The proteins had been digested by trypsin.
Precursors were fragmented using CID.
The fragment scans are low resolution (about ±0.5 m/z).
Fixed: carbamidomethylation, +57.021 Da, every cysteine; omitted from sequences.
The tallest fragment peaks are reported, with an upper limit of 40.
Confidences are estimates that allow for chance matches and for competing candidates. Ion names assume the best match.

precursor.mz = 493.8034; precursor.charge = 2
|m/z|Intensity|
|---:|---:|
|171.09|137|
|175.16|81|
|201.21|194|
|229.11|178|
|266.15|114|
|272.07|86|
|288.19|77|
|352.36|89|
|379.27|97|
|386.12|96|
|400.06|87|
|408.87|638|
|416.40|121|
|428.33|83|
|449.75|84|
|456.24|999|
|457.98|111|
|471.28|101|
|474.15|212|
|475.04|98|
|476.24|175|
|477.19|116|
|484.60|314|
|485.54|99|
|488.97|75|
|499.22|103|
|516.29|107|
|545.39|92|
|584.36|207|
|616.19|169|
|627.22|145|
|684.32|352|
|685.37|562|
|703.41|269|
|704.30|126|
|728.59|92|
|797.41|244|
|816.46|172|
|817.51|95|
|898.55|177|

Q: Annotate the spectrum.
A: 175.16 y1 +R, 288.19 y2 +L, 416.40 y3 +K, 545.39 y4 +E, 703.41 y6 +SA, 352.36 y6^2+, 816.46 y7 +L, 408.87 y7^2+, 171.09 b2 +AV, 898.55 y8-NH3, 266.15 b3-H2O, 484.60 prec-H2O^2+, 704.30 y6 isotope, 817.51 y7 isotope

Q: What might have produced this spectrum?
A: AVLSAEKLR, 0.99

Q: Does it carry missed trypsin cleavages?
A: Yes: after K7 (1 in all).